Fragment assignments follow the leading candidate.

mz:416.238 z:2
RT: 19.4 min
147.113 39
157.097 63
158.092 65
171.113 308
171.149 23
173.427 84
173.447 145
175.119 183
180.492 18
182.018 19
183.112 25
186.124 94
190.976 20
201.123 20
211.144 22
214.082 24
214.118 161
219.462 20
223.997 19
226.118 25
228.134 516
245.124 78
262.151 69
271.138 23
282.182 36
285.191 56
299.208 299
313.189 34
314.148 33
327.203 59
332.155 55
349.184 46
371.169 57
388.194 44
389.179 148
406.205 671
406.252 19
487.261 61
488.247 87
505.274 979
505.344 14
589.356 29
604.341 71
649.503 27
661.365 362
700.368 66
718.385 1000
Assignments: y8 718.385; y5 505.274; y4 406.205; b3 228.134; y7 661.365; b2 171.113; a4 299.208; y1 175.119; internal-GGV 214.118; y4-NH3 389.179; y5-NH3 488.247; y2-NH3 245.124; y6 604.341; y2 262.151; y8-H2O 700.368; y1-NH3 158.092; internal-GV 157.097; y5-H2O 487.261; b4 327.203; y3-NH3 332.155; y3 349.184; y4-H2O 388.194; internal-GGVV 313.189
Assignment: LGGVVGSSR
How sure: high
Modifications: none | Share of listed intensity explained: 86% | Bonds covered: 8 of 8 | Protein's organism: Clostridioides difficile | Measured neutral mass: 830.461 Da

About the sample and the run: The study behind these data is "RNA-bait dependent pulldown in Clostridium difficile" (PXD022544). The sample was sourced from Clostridioides difficile 630. Conditions of this sample: strain: 630; material: cell lysate; extract: RNA-bait pull-down eluate (streptavidin beads). Protease used: trypsin. For these measurements the instrument was Orbitrap Fusion and fragmentation was done by HCD.